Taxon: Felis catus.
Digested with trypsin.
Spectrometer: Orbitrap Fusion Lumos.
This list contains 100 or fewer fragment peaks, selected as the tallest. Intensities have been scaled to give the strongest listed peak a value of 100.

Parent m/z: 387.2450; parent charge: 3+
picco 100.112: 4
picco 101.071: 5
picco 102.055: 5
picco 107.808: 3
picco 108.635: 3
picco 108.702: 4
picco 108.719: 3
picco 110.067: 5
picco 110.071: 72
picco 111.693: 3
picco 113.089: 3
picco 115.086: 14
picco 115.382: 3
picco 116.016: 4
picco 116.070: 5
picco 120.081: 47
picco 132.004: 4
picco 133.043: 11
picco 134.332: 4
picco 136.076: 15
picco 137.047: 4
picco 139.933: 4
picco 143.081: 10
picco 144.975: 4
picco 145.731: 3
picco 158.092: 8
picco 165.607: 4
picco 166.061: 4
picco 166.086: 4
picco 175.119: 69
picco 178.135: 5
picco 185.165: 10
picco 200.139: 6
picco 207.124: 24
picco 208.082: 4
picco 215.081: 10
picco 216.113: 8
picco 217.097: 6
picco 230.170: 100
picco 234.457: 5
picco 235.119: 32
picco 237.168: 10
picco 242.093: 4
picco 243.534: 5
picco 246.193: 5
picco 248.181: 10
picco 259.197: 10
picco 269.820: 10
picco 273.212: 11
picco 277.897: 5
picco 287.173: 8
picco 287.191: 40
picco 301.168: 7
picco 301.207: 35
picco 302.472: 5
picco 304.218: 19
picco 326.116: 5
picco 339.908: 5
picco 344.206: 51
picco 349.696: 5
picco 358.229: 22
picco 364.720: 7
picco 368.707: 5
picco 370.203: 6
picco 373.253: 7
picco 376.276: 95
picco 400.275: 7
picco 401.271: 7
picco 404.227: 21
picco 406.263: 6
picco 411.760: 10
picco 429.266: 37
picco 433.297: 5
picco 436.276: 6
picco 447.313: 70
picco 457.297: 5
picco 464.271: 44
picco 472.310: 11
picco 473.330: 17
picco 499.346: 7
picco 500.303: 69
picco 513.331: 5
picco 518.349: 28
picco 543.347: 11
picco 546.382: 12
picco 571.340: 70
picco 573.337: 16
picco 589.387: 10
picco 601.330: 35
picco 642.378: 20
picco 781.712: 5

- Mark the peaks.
  376.28,y1 +K(tmt)
447.31,y2 +A
518.35,y3 +A
589.39,y4 +A
287.19,b1 +(tmt)-G
358.23,b2 +A
429.27,b3 +A
500.30,b4 +A
571.34,b5 +A
642.38,b6 +A
259.20,a1
401.27,a3
472.31,a4
543.35,a5
230.17,cleaved tag

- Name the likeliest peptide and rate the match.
  (tmt)-GAAAAAAAK(tmt) (0.99)

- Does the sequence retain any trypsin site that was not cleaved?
  No site was missed.

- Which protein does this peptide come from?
  Large ribosomal subunit protein eL14 (A0ABI7WMV8), residues 252 to 260; it is shared, with other genes numbering 1.